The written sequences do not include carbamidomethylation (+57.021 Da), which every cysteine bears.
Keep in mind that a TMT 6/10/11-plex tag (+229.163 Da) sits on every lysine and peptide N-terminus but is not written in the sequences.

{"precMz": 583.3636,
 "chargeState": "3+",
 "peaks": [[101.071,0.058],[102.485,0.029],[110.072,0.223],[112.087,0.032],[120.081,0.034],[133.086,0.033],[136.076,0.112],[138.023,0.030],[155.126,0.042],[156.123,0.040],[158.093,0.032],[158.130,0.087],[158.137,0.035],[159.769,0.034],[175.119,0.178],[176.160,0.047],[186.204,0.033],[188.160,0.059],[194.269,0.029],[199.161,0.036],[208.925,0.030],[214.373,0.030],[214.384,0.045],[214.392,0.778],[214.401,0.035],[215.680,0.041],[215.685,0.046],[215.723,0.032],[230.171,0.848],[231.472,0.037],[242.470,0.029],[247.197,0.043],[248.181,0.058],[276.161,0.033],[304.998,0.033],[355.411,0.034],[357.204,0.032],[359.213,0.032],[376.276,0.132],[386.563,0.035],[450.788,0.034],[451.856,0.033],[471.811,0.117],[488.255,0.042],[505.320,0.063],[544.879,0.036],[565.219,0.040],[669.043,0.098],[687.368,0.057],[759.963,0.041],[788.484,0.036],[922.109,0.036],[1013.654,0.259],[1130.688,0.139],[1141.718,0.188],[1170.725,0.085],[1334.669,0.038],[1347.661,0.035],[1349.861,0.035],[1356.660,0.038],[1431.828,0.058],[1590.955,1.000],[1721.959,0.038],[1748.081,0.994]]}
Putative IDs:
1. EETAKLIEK 0.90
PTMs: only the fixed ones
Intensity explained: 32%
Cleavages seen: 6 of 8
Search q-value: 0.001
Source protein: Elongation factor 2 (EEF2, P13639)
Residues: 310-318
Taxon: Homo sapiens
Observed mass: 1747.069 Da
Residues whose order the peaks leave open: T3-A4, K5-L6
Peak labels: y1 at 376.276, y2 at 505.320, y5 2+ at 544.879, b1 at 359.213, b2 at 488.255, b6 at 1130.688, p at 1748.081, tag ion at 230.171

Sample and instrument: The sample under study is from Homo sapiens. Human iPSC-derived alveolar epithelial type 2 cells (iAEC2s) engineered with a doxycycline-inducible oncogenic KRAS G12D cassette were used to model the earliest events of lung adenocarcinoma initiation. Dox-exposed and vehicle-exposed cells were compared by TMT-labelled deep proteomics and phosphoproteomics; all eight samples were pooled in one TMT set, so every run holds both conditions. Cleavage enzyme: trypsin. Analysis was carried out on Q Exactive HF-X. Charge deconvolution was applied to those fragments whose charge was readable.